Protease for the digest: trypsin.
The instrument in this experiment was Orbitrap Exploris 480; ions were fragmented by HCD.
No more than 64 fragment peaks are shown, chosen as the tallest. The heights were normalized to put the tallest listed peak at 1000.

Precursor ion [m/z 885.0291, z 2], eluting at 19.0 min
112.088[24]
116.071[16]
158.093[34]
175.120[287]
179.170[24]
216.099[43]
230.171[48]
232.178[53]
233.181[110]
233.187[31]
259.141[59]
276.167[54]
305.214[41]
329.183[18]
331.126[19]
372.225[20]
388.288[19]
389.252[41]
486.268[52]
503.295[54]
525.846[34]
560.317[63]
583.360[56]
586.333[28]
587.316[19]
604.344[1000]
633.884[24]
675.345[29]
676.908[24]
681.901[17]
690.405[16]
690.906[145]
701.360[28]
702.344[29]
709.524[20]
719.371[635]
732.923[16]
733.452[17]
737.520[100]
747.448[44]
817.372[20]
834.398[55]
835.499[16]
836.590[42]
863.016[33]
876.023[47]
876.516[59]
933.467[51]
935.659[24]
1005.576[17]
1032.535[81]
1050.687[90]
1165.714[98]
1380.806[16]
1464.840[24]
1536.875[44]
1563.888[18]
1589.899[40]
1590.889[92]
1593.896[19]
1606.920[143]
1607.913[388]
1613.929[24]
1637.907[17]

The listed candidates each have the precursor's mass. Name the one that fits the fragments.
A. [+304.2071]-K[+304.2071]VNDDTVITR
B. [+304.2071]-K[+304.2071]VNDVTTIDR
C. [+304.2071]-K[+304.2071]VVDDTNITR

The answer is C. In terms of matched b and y ions, the counts are 10 for A, 5 for B and 19 for C.

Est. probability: 0.99
Annotated peaks:
m/z 112.088: Imm-R-17
m/z 158.093: y1-17
m/z 175.120: y1
m/z 216.099: int TN
m/z 259.141: y2-17
m/z 276.167: y2
m/z 305.214: whole tag
m/z 329.183: int TNI
m/z 331.126: int DTN
m/z 372.225: y3-17
m/z 389.252: y3
m/z 486.268: y4-17
m/z 503.295: y4
m/z 583.360: b5^2+
m/z 586.333: y5-18
m/z 587.316: y5-17
m/z 604.344: y5
m/z 633.884: b6^2+
m/z 681.901: b7-18^2+
m/z 690.906: b7^2+
m/z 701.360: y6-18
m/z 702.344: y6-17
m/z 709.524: a1
m/z 719.371: y6
m/z 737.520: b1
m/z 747.448: b8^2+
m/z 817.372: y7-17
m/z 834.398: y7
m/z 836.590: b2
m/z 876.023: parent-18^2+
m/z 876.516: parent-17^2+
m/z 933.467: y8
m/z 935.659: b3
m/z 1032.535: y9
m/z 1050.687: b4
m/z 1165.714: b5
m/z 1380.806: b7